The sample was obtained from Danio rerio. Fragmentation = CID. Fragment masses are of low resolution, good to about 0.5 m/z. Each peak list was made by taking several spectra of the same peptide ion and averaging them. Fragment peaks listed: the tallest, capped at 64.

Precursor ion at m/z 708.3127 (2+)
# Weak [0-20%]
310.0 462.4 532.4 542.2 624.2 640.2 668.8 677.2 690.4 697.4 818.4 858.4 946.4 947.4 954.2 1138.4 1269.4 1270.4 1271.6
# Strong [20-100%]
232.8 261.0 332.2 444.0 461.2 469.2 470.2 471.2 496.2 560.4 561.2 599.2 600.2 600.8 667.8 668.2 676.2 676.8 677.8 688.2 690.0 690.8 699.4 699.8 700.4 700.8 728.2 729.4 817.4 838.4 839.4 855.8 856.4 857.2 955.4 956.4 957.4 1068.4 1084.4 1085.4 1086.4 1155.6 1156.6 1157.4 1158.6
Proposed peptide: M(ox)IAEVQEEC(cam)YK
Estimated confidence: confident
Elemental formula: C59H94N14O22S2 | Monoisotopic mass: 1414.6109 Da | Intensity explained: 49%
Interpreted peaks: b2+ at 261.0 | b3+ at 332.2 | b4+ at 461.2 | y3+ at 470.2 | b5-H2O+ at 542.2 | b5+ at 560.4 | y4+ at 599.2 | y4+ 13C at 600.2 | b6+ at 688.2 | precursor-H2O++ at 699.4 | y5+ at 728.2 | b7+ at 817.4 | b7+ 13C at 818.4 | y6+ at 856.4 | b8+ at 946.4 | y7+ at 955.4 | y7+ 13C at 956.4 | y8+ at 1084.4 | y8+ 13C at 1085.4 | y9+ at 1155.6 | y9+ 13C at 1156.6 | b10+ at 1269.4 | b10+ 13C at 1270.4